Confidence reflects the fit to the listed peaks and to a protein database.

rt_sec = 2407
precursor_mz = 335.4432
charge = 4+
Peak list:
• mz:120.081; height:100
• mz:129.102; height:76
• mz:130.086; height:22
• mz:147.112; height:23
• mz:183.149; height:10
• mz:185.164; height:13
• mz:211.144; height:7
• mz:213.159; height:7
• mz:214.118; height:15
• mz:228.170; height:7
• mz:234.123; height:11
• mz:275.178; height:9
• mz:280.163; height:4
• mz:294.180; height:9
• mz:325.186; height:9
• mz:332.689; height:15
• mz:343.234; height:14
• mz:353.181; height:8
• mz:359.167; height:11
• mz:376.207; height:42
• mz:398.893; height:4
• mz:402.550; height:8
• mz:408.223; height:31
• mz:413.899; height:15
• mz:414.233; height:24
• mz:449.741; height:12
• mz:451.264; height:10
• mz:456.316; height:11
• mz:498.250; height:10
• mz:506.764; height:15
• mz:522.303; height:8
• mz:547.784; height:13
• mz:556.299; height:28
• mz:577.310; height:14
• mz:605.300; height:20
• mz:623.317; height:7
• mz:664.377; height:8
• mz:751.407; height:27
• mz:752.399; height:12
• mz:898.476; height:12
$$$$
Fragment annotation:
F immonium	120.081
y1-H2O	129.102
y1-NH3	130.086
y1	147.112
b2-NH3	211.144
int. VN	214.118
b2	228.170
y4²⁺	275.178
y2	294.180
y5²⁺	332.689
int. SDR	359.167
y6²⁺	376.207
y10³⁺	413.899
y7²⁺	449.741
y8-NH3²⁺	498.250
y8²⁺	506.764
y9-NH3²⁺	547.784
y9²⁺	556.299
y5	664.377
y6	751.407
y7	898.476
Proposed peptide: VKVNFSDRVFK - 99%
PTMs: none
Explained intensity: 68%
Bond coverage: 9 of 10
Source protein: Fermitin family homolog 2 (FERMT2, Q96AC1)
Location: 111-121
Residues the ladder does not order: R8-V9

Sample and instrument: Sample origin: Homo sapiens. Peptides were generated by digestion with trypsin. MS2 fragmentation method: HCD.